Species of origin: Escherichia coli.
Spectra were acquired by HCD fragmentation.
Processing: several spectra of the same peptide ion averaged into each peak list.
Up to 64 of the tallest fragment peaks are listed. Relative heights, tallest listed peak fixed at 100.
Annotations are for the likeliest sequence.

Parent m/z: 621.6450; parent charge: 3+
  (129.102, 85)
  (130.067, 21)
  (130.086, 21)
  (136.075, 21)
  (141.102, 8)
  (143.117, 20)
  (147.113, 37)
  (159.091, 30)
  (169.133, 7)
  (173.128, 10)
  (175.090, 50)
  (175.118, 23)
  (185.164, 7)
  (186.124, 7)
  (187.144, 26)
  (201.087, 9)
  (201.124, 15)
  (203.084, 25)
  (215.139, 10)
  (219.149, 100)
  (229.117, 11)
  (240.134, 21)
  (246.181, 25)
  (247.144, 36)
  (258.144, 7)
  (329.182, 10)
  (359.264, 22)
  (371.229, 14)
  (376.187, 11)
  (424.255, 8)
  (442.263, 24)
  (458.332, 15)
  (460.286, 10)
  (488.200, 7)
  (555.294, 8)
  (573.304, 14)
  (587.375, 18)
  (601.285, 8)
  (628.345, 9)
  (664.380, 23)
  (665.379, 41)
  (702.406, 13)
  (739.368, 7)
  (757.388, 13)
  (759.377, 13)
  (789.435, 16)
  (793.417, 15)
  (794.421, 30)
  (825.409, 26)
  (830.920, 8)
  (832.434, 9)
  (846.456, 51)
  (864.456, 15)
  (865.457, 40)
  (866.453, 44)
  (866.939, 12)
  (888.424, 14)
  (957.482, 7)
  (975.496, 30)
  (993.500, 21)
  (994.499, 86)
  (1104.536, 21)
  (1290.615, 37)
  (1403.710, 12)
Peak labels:
* 147.113 = y1+ +K
* 246.181 = y2+ +V
* 359.264 = y3+ +L
* 458.332 = y4+ +V
* 587.375 = y5+ +E
* 702.406 = y6+ +D
* 789.435 = y7+ +S
* 846.456 = y8+ +G
* 975.496 = y9+ +E
* 1104.536 = y10+ +E
* 1290.615 = y11+ +W
* 1403.710 = y12+ +I
* 830.920 = y14++ +EK
* 203.084 = b2+ +MA
* 573.304 = b5+ +EKI
* 759.377 = b6+ +W
* 888.424 = b7+ +E
* 129.102 = y1-H2O+
* 130.086 = y1-NH3+
* 957.482 = y9-H2O+
* 757.388 = y13-H2O++
* 555.294 = b5-H2O+
* 175.090 = a2+
* 329.182 = internal-AEK
* 371.229 = internal-EKI
* 442.263 = internal-AEKI
* 159.091 = Imm-W
Proposed peptide: MAEKIWEEGSDEVLVK (prob. 99%)
Modified residues: none
Chemical formula: C82H131N19O28S
Calculated mass: 1861.9132 Da
Matched intensity: 45%
Bonds covered: 13 of 15
Protein match: Uncharacterized protein YccJ (yccJ, P0AB14)
Organism: Escherichia coli
Order not fixed by the main ion series: M1-A2, E3-K4